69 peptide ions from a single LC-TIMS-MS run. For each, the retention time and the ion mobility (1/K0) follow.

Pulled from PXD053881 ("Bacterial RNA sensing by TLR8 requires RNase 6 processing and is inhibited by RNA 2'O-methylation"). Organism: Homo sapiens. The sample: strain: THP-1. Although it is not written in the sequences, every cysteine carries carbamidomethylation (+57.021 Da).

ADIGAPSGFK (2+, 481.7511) RT 27.8 min; 1/K0 = 0.817
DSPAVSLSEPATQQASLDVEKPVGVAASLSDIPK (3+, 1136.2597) RT 80.5 min; 1/K0 = 1.102
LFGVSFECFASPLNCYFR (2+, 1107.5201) RT 92.1 min; 1/K0 = 1.201
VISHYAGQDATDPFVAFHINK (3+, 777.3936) RT 64.2 min; 1/K0 = 0.917
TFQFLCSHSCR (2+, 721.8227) RT 36.1 min; 1/K0 = 1.012
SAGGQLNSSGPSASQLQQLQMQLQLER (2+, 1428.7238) RT 77.4 min; 1/K0 = 1.387
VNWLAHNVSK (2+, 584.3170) RT 25.1 min; 1/K0 = 0.909
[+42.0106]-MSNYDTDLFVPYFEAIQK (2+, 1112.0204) RT 92.4 min; 1/K0 = 1.215
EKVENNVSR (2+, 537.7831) RT 16.8 min; 1/K0 = 0.855
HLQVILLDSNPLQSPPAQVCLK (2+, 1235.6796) RT 78.9 min; 1/K0 = 1.332
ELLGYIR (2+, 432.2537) RT 42.7 min; 1/K0 = 0.796
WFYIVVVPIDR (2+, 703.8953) RT 87.6 min; 1/K0 = 0.988
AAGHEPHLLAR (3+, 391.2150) RT 8.8 min; 1/K0 = 0.738
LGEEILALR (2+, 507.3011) RT 82.2 min; 1/K0 = 0.840
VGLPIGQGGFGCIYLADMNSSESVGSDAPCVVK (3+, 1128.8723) RT 86.9 min; 1/K0 = 1.074
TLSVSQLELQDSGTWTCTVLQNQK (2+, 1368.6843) RT 80.6 min; 1/K0 = 1.375
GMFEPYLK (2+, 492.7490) RT 54.3 min; 1/K0 = 0.828
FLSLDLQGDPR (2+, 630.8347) RT 65.6 min; 1/K0 = 0.954
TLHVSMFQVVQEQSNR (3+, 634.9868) RT 59.3 min; 1/K0 = 0.836
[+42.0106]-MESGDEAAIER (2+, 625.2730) RT 38.2 min; 1/K0 = 0.958
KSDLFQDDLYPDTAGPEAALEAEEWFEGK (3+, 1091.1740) RT 89.2 min; 1/K0 = 1.087
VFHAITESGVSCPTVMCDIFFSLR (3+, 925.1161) RT 87.8 min; 1/K0 = 0.989
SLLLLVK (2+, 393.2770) RT 62.5 min; 1/K0 = 0.758
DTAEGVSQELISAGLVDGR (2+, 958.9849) RT 77.5 min; 1/K0 = 1.113
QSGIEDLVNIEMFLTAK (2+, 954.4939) RT 93.1 min; 1/K0 = 1.130
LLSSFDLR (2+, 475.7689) RT 35.0 min; 1/K0 = 0.828
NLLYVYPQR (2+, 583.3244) RT 51.0 min; 1/K0 = 0.899
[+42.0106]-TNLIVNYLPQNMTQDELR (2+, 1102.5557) RT 86.3 min; 1/K0 = 1.209
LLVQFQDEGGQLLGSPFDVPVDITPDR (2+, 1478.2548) RT 90.7 min; 1/K0 = 1.445
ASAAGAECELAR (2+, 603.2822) RT 15.5 min; 1/K0 = 0.915
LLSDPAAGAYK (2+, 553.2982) RT 30.7 min; 1/K0 = 0.875
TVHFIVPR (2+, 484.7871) RT 30.9 min; 1/K0 = 0.821
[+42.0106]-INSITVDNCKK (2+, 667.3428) RT 22.4 min; 1/K0 = 0.959
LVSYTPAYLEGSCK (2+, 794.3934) RT 52.1 min; 1/K0 = 1.041
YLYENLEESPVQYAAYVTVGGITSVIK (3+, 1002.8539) RT 94.6 min; 1/K0 = 1.188
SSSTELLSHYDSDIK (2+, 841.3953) RT 44.3 min; 1/K0 = 1.094
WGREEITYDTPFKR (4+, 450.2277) RT 45.1 min; 1/K0 = 0.765
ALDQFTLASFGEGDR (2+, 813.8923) RT 75.1 min; 1/K0 = 1.026
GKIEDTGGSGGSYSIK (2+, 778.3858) RT 15.0 min; 1/K0 = 1.008
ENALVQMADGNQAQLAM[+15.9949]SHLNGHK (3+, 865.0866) RT 52.0 min; 1/K0 = 0.964
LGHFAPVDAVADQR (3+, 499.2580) RT 40.4 min; 1/K0 = 0.779
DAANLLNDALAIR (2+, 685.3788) RT 82.8 min; 1/K0 = 0.965
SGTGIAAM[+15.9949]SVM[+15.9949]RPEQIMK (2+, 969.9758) RT 36.7 min; 1/K0 = 1.234
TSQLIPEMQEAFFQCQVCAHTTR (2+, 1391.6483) RT 78.5 min; 1/K0 = 1.402
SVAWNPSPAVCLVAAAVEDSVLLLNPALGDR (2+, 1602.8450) RT 95.5 min; 1/K0 = 1.505
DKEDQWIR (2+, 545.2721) RT 18.8 min; 1/K0 = 0.861
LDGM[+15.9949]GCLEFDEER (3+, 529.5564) RT 19.4 min; 1/K0 = 0.777
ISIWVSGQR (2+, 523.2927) RT 46.1 min; 1/K0 = 0.837
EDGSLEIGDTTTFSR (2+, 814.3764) RT 53.3 min; 1/K0 = 1.017
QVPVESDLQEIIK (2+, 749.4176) RT 72.1 min; 1/K0 = 1.042
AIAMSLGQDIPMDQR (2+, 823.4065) RT 66.3 min; 1/K0 = 1.043
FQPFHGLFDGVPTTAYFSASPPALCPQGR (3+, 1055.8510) RT 86.7 min; 1/K0 = 1.044
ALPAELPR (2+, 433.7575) RT 31.0 min; 1/K0 = 0.783
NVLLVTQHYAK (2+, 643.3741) RT 29.4 min; 1/K0 = 0.990
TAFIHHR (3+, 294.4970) RT 2.9 min; 1/K0 = 0.629
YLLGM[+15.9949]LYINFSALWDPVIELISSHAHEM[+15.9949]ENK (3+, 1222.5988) RT 94.9 min; 1/K0 = 1.118
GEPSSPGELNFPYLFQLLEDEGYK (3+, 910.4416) RT 95.1 min; 1/K0 = 0.976
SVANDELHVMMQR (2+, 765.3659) RT 43.6 min; 1/K0 = 1.042
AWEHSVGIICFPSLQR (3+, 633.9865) RT 74.7 min; 1/K0 = 0.829
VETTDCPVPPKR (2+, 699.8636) RT 10.3 min; 1/K0 = 0.939
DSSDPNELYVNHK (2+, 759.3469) RT 18.5 min; 1/K0 = 0.991
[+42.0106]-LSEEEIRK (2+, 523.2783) RT 12.5 min; 1/K0 = 0.852
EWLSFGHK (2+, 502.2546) RT 37.4 min; 1/K0 = 0.830
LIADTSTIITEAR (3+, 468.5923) RT 36.8 min; 1/K0 = 0.763
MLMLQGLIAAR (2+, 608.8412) RT 79.0 min; 1/K0 = 0.911
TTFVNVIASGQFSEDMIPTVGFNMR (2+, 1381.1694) RT 90.9 min; 1/K0 = 1.355
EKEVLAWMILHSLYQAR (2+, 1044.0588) RT 86.5 min; 1/K0 = 1.299
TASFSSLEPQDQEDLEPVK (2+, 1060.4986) RT 62.6 min; 1/K0 = 1.173
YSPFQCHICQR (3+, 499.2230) RT 27.1 min; 1/K0 = 0.804